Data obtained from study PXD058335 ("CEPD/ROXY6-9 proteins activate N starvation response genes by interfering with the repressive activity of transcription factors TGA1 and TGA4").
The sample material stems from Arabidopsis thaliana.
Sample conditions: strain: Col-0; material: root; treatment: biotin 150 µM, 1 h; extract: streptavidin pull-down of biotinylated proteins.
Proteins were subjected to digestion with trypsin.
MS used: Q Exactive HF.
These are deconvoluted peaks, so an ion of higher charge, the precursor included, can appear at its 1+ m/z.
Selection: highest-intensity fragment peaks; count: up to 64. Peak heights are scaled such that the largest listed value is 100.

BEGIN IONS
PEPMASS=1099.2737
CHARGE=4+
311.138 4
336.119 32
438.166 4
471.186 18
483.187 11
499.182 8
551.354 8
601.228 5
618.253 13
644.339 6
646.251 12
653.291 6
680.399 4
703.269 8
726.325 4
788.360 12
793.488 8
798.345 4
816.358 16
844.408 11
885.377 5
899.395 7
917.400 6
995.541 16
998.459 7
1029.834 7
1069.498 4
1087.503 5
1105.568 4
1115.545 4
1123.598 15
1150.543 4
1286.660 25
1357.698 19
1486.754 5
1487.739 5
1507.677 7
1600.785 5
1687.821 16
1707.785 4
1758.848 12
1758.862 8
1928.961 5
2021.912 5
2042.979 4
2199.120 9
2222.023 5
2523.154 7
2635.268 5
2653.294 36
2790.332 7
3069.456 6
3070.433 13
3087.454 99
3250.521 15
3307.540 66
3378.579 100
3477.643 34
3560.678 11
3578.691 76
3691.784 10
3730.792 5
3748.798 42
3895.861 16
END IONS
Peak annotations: y4 at 551.354, y5 +E at 680.399, y6 +L at 793.488, y8 +SD at 995.541, y9 +Q at 1123.598, y10 +Y at 1286.660, y11 +A at 1357.698, y12 +E at 1486.754, y13 +N at 1600.785, y14 +S at 1687.821, y14^2+ at 844.408, y15 +A at 1758.848, y17 +GL at 1928.961, y18 +N at 2042.979, y24 at 2653.294, y25 +H at 2790.332, y28 +PEA at 3087.454, y28^3+ at 1029.834, y29 +Y at 3250.521, y30 +G at 3307.540, y31 +A at 3378.579, y32 +V at 3477.643, y33 +T at 3578.691, y34 +I at 3691.784, y35 +G at 3748.798, y36 +F at 3895.861, b3 +YGD at 336.119, b4 +Y at 499.182, b5 +F at 646.251, b6 +G at 703.269, b7 +I at 816.358, b8 +T at 917.400, b10 +VA at 1087.503, b24 at 2523.154, y9-18 at 1105.568, y24-18 at 2635.268, y28-18 at 3069.456, y28-17 at 3070.433, y33-18 at 3560.678, y35-18 at 3730.792, b7-18 at 798.345, b8-18 at 899.395, b9-18 at 998.459, b10-18 at 1069.498, a4 at 471.186, a5 at 618.253, a7 at 788.360, YF internal at 311.138, GDYF internal at 483.187
Call: YGDYFGITVAGYPEAHPDVIGENGLASNEAYQSDLEYLKK
Chance of being right: 0.99
Other possibilities: none
PTMs: none | Theoretical neutral mass: 4393.0703 Da | Precursor mass error: -1.0 ppm | Bond coverage: 26 of 39 | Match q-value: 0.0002 | Measured neutral mass: 4393.066 Da | Stretches of unproven order: Y1-D3, P13-A15, P17-E22, S33-D34, Y37-K40